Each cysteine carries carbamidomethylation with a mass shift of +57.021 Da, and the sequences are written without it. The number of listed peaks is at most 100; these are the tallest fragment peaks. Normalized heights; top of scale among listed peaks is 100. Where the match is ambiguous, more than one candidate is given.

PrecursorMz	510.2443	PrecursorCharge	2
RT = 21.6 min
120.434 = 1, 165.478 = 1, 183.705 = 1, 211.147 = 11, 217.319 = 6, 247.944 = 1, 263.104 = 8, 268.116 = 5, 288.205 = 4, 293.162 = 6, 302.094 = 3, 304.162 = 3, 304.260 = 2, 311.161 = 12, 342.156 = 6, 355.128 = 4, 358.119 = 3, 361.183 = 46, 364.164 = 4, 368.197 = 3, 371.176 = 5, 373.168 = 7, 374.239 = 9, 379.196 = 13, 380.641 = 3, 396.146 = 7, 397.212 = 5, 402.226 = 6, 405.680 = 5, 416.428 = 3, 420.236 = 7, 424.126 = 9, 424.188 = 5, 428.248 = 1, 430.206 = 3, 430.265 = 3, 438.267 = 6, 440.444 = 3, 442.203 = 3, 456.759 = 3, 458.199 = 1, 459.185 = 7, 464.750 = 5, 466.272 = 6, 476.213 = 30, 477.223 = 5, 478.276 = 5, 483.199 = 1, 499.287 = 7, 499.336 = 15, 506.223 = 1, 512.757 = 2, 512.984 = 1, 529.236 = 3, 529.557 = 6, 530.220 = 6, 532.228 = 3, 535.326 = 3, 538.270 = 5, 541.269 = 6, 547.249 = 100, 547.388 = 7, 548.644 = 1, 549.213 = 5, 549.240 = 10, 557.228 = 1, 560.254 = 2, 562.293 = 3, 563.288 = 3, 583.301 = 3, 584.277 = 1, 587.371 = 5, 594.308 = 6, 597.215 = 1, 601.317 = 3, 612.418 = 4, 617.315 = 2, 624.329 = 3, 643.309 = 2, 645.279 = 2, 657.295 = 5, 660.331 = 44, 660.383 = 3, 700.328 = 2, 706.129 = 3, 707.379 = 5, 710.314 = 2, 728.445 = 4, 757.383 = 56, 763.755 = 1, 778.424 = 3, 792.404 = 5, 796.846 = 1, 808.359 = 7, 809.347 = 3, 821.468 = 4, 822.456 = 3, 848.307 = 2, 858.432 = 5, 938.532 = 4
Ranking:
#1 DFPIADGER, probability 99%
Mods: none
Elemental formula: C44H66N12O16
Theoretical neutral mass: 1018.4720 Da
Explained intensity: 48%
Bond coverage: 6 of 8
Protein: Carbonic anhydrase 2 (CA2, P00922)
Position in protein: 19-27
Species: Ovis aries
Order not shown by the fragments: D1-F2, E8-R9
Matched peaks: 263.104 b2 | 304.162 y2 | 361.183 y3 | 379.196 y7++ | 397.212 internal PIAD | 458.199 y4-H2O | 459.185 y4-NH3 | 476.213 y4 | 529.236 y5-H2O | 530.220 y5-NH3 | 547.249 y5 | 643.309 y6-NH3 | 660.331 y6 | 757.383 y7

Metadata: Sample source (organism): Ovis aries. Proteins were digested with trypsin. MS/MS acquired on timsTOF Pro.